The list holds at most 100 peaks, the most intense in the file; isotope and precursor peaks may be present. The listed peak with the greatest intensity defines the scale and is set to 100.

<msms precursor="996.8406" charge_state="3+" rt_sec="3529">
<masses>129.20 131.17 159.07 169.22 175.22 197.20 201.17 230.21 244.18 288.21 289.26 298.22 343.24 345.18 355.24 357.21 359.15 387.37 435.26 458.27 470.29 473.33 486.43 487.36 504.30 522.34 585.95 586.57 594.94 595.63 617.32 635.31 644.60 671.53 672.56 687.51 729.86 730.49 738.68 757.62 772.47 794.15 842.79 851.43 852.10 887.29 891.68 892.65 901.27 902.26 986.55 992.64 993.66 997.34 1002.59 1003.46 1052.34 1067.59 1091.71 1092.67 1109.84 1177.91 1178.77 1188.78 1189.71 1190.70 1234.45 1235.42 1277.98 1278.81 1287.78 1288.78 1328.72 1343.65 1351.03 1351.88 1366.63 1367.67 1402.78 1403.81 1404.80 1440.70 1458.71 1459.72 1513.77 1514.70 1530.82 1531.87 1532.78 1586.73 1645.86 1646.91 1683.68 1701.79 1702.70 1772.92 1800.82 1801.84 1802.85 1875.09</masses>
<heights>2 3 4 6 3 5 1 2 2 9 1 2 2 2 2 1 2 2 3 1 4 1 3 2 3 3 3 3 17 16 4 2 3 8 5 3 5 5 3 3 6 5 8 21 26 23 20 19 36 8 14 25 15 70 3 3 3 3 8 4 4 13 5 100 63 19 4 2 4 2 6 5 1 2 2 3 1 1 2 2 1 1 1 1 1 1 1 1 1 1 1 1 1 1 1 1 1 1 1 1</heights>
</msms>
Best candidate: SAEFSIHDVKTQDQDVPVTGYGQVVLR
ID confidence: almost certain, 99%
Formula: C131H206N36O44
Calculated mass: 2987.4989 Da
Precursor mass error: +0.4 ppm
Cleavages seen: 18 of 26
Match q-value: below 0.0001
Neutral mass: 2987.500 Da
Ion assignments: 175.22: y1 +R, 387.37: y3 +VL, 486.43: y4 +V, 671.53: y6 +GQ, 891.68: y8 +GY, 992.64: y9 +T, 1091.71: y10 +V, 1188.78: y11 +P, 594.94: y11++, 1287.78: y12 +V, 644.60: y12++, 1402.78: y13 +D, 1875.09: y17, 1177.91: y21++, 1234.45: y22++ +I, 1277.98: y23++ +S, 159.07: b2 +SA, 435.26: b4 +EF, 522.34: b5 +S, 635.31: b6 +I, 772.47: b7 +H, 986.55: b9 +DV, 729.86: b13++, 794.15: b14++ +Q, 851.43: b15++ +D, 504.30: b5-H2O, 617.32: b6-H2O, 131.17: a2, 288.21: b3 or y2, 842.79: b15-H2O++ or b15-NH3++, 887.29: y16++ or b8, 993.66: y9 iso1, 1092.67: y10 iso1, 1189.71: y11 iso1, 1288.78: y12 iso1, 1403.81: y13 iso1

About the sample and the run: Source organism: Mus musculus. Sample conditions: strain: TX1072 female embryonic stem cell line or derived clone; material: embryonic stem cell nuclear extract; extract: anti-FLAG immunoprecipitation, on-bead digest. Enzyme: trypsin. MS instrument: Orbitrap Fusion | fragmentation: HCD. Expect fragment mass errors of up to 0.5 m/z.